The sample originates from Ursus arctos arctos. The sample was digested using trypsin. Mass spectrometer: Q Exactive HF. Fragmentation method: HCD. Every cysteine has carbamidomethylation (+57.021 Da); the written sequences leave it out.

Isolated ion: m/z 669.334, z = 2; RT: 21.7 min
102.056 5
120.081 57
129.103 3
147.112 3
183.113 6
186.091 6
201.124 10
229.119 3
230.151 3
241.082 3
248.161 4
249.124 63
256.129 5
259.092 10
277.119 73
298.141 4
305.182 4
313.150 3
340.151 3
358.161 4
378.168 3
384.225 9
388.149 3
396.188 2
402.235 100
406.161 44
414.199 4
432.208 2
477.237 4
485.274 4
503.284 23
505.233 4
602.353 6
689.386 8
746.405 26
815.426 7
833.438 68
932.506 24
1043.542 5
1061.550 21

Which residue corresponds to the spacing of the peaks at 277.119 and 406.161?
Gap of 129.042 observed, consistent with residue mass 129.043 for glutamate (E).

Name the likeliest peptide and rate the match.
FEEVSGSVTPGTK, very strong

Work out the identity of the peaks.
102.056 is imm(E), 120.081 is imm(F), 129.103 is y1-H2O, 147.112 is y1, 183.113 is int(VT-H2O), 201.124 is int(VT), 229.119 is int(EV), 230.151 is y2-H2O, 241.082 is int(EE-H2O), 248.161 is y2, 249.124 is a2, 256.129 is int(TPG), 259.092 is int(EE), 277.119 is b2, 305.182 is y3, 340.151 is int(EEV-H2O), 358.161 is int(EEV), 378.168 is a3, 384.225 is y4-H2O, 388.149 is b3-H2O, 402.235 is y4, 406.161 is b3, 477.237 is a4, 485.274 is y5-H2O, 503.284 is y5, 505.233 is b4, 602.353 is y6, 689.386 is y7, 746.405 is y8, 815.426 is y9-H2O, 833.438 is y9, 932.506 is y10, 1043.542 is y11-H2O, 1061.550 is y11

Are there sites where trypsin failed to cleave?
Missed cleavages: none.

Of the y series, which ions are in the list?
y1, y2, y3, y4, y5, y6, y7, y8, y9, y10 and y11.